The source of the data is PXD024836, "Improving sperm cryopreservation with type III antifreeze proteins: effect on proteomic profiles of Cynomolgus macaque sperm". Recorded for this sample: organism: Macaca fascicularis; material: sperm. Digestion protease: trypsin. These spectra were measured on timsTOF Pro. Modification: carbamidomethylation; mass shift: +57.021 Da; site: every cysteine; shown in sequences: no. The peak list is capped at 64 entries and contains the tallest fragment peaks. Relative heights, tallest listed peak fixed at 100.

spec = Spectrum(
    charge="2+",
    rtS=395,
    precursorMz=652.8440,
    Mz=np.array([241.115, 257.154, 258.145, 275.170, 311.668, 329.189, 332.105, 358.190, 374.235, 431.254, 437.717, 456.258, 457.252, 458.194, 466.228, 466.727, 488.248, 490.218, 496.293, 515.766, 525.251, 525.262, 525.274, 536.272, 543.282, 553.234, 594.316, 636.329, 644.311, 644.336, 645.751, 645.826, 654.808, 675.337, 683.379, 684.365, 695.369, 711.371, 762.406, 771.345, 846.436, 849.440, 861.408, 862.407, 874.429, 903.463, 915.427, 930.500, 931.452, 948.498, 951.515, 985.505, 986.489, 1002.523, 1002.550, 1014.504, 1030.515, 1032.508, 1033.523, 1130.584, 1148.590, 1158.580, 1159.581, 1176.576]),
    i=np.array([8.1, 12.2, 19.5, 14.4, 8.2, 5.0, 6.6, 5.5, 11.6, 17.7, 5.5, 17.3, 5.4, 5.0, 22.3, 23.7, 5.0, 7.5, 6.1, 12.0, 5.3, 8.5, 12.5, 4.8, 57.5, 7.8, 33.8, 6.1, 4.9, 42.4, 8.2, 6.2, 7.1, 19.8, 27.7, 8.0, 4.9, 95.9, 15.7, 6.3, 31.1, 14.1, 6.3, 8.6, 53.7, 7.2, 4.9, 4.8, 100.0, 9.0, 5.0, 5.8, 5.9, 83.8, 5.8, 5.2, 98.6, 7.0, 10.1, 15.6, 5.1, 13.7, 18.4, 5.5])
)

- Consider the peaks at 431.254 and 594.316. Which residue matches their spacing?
  The gap equals 163.062 and corresponds to tyrosine (Y), which has a residue mass of 163.063.

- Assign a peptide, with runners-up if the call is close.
  RAEVSPAYGVQK
Conf.: 99%

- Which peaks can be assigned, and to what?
  y2-NH3 (258.145), y2 (275.170), b6-H2O^2 (311.668), a3 (329.189), y3 (374.235), y4 (431.254), b8^2 (437.717), b4 (456.258), b9^2 (466.228), b9^2 13C (466.727), internal PAYGV (488.248), b10^2 (515.766), b5-H2O (525.274), b5 (543.282), y5 (594.316), p-NH3^2 (644.336), a7 (683.379), b7 (711.371), y7 (762.406), a8 (846.436), y8 (849.440), b8 (874.429), a9 (903.463), y9-H2O (930.500), b9 (931.452), y9 (948.498), a10 (1002.523), b10 (1030.515), y11-H2O (1130.584), y11 (1148.590), b11 (1158.580), b11 13C (1159.581)